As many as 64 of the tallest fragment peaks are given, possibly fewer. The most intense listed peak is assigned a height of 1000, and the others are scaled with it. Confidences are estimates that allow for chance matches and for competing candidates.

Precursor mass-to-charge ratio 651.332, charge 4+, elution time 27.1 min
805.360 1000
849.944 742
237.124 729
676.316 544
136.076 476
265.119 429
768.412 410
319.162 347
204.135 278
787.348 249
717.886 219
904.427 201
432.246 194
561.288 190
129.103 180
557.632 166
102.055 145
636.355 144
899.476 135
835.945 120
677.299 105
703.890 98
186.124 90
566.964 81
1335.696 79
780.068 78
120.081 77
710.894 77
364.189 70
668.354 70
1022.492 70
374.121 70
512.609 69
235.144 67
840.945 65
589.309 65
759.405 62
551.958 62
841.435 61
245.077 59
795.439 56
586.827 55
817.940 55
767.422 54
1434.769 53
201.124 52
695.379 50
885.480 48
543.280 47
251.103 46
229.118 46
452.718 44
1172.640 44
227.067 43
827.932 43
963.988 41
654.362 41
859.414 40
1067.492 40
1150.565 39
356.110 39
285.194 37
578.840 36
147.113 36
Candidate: TYVGKKPEKLEFDYVEDEIDGK (99%)
Modified residues: none; Molecular formula: C118H180N26O40; Bonds covered: 12 of 21; Precursor neutral mass: 2601.299 Da; Residues whose order the peaks leave open: T1-Y2, G4-F12
Peak annotations:
102.055 → Imm-E
120.081 → Imm-F
129.103 → y1-H2O
136.076 → Imm-Y
147.113 → y1
186.124 → y2-H2O
201.124 → internal VE-CO
204.135 → y2
227.067 → internal ED-H2O
229.118 → internal VE
237.124 → a2
245.077 → internal ED
265.119 → b2
285.194 → internal VGK
319.162 → y3
356.110 → internal EDE-H2O
364.189 → b3
374.121 → internal EDE
432.246 → y4
452.718 → y8(2+)
512.609 → b13(3+)
543.280 → y5-H2O
561.288 → y5
566.964 → b14(3+)
676.316 → y6
710.894 → b12(2+)
759.405 → b13-H2O(2+)
768.412 → b13(2+)
780.068 → y20(3+)
787.348 → y7-H2O
805.360 → y7
840.945 → b14-H2O(2+)
841.435 → b14-NH3(2+)
849.944 → b14(2+)
885.480 → b8-H2O
899.476 → b15(2+)
904.427 → y8
1067.492 → y9

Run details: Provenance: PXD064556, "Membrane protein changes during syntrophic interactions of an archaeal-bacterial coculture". Organisms in this study: Nitratidesulfovibrio vulgaris str. Hildenborough and Methanococcus maripaludis S2. Sample conditions: treatment: monoculture; material: whole cells; medium: CCMA medium, anaerobic, 37 °C; time: stationary phase. Enzyme: trypsin. Spectra were recorded on Orbitrap Exploris 480 using HCD fragmentation.